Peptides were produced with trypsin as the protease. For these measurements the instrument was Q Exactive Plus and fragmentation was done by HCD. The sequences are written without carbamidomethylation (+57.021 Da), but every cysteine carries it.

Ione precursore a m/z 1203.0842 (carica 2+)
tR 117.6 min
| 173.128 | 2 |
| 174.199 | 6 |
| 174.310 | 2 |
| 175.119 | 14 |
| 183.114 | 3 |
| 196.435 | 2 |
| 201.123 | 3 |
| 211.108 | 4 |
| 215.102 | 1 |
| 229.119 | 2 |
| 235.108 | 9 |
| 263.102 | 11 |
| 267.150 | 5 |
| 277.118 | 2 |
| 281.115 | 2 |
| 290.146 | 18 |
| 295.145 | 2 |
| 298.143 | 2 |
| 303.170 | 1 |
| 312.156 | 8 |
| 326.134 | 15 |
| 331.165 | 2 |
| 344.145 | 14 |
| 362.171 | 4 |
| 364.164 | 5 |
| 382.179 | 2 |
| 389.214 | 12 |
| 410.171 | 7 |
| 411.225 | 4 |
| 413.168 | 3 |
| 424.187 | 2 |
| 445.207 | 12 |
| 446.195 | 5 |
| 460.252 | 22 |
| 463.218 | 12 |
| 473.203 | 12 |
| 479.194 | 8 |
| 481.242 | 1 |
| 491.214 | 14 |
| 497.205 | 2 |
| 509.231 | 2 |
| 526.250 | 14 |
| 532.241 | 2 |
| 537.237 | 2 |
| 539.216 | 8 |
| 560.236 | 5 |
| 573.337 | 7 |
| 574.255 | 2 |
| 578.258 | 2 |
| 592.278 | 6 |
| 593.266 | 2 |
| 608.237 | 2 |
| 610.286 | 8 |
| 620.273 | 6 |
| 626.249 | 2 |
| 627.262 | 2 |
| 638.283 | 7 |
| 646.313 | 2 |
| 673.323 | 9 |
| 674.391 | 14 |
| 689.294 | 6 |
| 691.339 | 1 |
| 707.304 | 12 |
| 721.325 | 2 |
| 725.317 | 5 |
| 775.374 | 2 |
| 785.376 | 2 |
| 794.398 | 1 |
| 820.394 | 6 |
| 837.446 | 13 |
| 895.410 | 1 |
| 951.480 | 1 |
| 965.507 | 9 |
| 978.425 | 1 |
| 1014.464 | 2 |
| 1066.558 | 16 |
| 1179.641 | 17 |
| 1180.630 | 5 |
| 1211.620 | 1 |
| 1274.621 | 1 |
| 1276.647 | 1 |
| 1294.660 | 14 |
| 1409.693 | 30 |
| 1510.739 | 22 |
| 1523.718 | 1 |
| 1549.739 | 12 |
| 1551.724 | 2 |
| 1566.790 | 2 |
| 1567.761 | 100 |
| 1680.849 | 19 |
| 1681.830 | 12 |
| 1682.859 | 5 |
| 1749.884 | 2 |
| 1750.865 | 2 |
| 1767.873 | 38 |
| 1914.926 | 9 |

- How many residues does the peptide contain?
  Residue count: 21.

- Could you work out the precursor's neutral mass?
  That works out to 2404.154 Da: (m/z − 1.00728) × 2.

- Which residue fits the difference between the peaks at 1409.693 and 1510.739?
  The residue matching the gap of 101.046 is threonine (T), residue mass 101.048.

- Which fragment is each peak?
  y1 = 175.119, y2 = 290.146, y3 = 389.214, y4 = 460.252, y5 = 573.337, y6 = 674.391, y7 = 837.446, y8 = 965.507, y9 = 1066.558, y10 = 1179.641, y11 = 1294.660, y12 = 1409.693, y13 = 1510.739, y14 = 1567.761, y15 = 1680.849, y16 = 1767.873, b2 = 229.119, b3 = 344.145, b4 = 491.214, b5 = 638.283, b6 = 725.317, y11-H2O = 1276.647, y14-H2O = 1549.739, y14-H2O 2+ = 775.374, y16-H2O = 1749.884, y16-NH3 = 1750.865, b2-H2O = 211.108, b3-H2O = 326.134, b4-H2O = 473.203, b5-H2O = 620.273, b6-H2O = 707.304, b7-H2O = 820.394, a2 = 201.123, a4 = 463.218, a5 = 610.286, internal-VD = 215.102, internal-FS = 235.108, internal-DF = 263.102, internal-FF-CO = 267.150, internal-FF = 295.145, internal-VDF = 362.171, internal-FFS-H2O = 364.164, internal-FFS = 382.179, internal-DFF = 410.171, internal-DFFS = 497.205

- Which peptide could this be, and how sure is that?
  1. EVDFFSIGTN[Deamidated]DLTQYTLAVDR [0.99]

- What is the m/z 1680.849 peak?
  m/z: 1680.849 | Ion: y15 | Description: the last 15 residues (IGTNDLTQYTLAVDR), charge 1+

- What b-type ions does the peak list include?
  b2, b3, b4, b5 and b6.